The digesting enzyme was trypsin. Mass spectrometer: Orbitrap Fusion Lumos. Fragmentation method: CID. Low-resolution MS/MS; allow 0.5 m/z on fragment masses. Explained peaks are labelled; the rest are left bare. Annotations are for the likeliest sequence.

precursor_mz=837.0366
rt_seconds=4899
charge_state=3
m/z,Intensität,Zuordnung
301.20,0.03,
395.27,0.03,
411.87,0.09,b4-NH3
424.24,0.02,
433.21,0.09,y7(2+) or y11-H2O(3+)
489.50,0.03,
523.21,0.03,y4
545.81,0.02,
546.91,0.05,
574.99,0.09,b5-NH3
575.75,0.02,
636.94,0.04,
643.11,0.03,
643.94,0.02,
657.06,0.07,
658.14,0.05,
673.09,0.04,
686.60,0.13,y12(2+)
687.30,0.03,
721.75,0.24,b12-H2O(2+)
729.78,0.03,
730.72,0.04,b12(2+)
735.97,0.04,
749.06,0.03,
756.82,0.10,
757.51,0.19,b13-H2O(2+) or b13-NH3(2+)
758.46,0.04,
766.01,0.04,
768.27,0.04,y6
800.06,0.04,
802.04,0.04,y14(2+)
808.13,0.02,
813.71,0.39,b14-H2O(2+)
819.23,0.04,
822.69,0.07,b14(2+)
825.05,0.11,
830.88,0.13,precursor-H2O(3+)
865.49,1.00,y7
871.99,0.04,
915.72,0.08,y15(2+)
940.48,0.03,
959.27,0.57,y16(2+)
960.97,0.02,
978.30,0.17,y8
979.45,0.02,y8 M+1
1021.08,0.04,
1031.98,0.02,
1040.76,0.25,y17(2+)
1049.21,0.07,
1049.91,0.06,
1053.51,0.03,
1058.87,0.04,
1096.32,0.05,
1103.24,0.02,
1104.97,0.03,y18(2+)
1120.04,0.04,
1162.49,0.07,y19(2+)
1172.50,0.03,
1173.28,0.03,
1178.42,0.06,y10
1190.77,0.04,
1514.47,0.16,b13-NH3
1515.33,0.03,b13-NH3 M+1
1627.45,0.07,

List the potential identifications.
QGDQYSC[Nethylmaleimide]MVGHEALPMNFTQK
Reliability: 99%
Runners-up: none

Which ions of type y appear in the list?
y4, y6, y7, y8, y10, y12, y14, y15, y16, y17, y18 and y19.

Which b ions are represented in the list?
b12 and b14.

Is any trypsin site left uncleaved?
Missed cleavages: none.

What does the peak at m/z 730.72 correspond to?
It is b12(2+) at m/z 730.72: the first 12 residues (QGDQYSCMVGHE), charge 2+.